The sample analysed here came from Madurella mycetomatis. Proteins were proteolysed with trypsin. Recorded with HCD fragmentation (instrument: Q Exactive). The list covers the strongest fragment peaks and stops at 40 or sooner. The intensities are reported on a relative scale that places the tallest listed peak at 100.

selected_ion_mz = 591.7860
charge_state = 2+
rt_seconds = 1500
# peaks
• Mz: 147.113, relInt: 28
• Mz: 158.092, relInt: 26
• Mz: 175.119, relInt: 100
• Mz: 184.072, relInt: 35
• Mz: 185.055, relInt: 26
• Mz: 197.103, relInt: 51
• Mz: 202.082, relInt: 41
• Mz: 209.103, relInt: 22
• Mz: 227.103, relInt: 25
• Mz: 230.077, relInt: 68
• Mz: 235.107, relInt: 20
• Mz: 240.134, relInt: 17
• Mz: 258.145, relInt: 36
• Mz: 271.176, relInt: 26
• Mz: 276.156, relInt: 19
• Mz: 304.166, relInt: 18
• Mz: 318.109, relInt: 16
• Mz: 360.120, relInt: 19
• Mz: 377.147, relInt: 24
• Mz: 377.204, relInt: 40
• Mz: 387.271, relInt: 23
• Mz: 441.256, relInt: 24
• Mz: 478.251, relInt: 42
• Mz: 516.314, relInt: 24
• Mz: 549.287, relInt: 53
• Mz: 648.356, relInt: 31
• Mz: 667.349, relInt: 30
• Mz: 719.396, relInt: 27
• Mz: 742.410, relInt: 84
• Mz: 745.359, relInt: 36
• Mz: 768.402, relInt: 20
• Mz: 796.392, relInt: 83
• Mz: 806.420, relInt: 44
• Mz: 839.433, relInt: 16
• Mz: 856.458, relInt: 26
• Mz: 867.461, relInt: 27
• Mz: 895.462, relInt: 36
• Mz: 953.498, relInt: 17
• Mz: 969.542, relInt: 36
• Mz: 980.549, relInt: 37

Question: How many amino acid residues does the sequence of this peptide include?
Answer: Its length is 11 residues.

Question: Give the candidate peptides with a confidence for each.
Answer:
1. NDFSAVATTEK | confident, 99%

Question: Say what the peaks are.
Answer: 147.113 [y_1] | 202.082 [a_2] | 230.077 [b_2] | 258.145 [y_2-H2O] | 276.156 [y_2] | 360.120 [b_3-NH3] | 377.147 [b_3] | 377.204 [y_3] | 478.251 [y_4] | 549.287 [y_5] | 648.356 [y_6] | 719.396 [y_7] | 806.420 [y_8] | 953.498 [y_9]
Apparently also in the isolation window: GRLNPEEVIR/2 at m/z 591.83, with 175.119 [y_1] | 387.271 [y_3] | 441.256 [b_4] | 516.314 [y_4] | 667.349 [b_6] | 742.410 [y_6] | 796.392 [b_7] | 856.458 [y_7] | 895.462 [b_8] | 969.542 [y_8]